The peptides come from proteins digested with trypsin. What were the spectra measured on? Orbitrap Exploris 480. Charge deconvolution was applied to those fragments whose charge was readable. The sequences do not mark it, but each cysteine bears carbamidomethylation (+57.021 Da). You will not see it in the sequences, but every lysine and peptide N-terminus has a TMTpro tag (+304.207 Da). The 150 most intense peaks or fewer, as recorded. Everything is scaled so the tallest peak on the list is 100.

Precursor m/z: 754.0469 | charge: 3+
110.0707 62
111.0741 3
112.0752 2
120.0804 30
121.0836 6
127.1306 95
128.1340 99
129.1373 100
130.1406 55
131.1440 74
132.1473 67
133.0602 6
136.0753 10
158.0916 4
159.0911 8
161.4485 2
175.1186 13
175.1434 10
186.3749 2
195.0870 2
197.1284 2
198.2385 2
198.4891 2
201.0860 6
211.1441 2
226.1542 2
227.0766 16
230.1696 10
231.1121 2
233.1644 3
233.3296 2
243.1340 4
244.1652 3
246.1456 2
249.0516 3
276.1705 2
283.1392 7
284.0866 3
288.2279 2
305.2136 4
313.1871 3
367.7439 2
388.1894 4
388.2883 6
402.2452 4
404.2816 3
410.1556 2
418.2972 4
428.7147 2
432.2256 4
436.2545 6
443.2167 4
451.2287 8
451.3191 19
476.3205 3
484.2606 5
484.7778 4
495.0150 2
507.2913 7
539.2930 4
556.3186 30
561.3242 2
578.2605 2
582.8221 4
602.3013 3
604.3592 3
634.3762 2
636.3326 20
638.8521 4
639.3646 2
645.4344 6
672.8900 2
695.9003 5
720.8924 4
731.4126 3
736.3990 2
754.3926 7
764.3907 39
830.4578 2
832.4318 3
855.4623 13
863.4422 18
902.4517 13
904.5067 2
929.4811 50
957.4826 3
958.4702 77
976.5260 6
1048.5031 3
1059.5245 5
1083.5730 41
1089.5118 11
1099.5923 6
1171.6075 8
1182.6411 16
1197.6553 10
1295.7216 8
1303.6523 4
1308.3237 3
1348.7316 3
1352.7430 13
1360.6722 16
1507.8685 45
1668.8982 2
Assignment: MAEQHGMIEPFEPGQVR
Estimated confidence: 99%
Molecular formula: C92[13C]7H155N25[15N]2O29S2 | Calculated mass: 2259.1101 Da | Intensity explained: 67% | Cleavages seen: 12 of 16 | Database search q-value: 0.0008 | Residues the ladder does not order: I8-E9, F11-E12, P13-G14, Q15-V16
Explained peaks:
175.1186 → y1
402.2452 → y3
556.3186 → y5
832.4318 → y7
929.4811 → y8
1171.6075 → y10
436.2545 → b1
507.2913 → b2
636.3326 → b3
764.3907 → b4
451.2287 → b5^2+
958.4702 → b6
1089.5118 → b7
158.0916 → y1-NH3
539.2930 → y5-NH3
736.3990 → a4
195.0870 → int. HG
201.0860 → int. AE
243.1340 → int. IE
283.1392 → int. PGQ
110.0707 → immonium H
120.0804 → immonium F
305.2136 → tag ion
127.1306 → reporter
128.1340 → reporter
129.1373 → reporter
130.1406 → reporter
131.1440 → reporter
132.1473 → reporter
111.0741 → immonium H isotope
121.0836 → immonium F isotope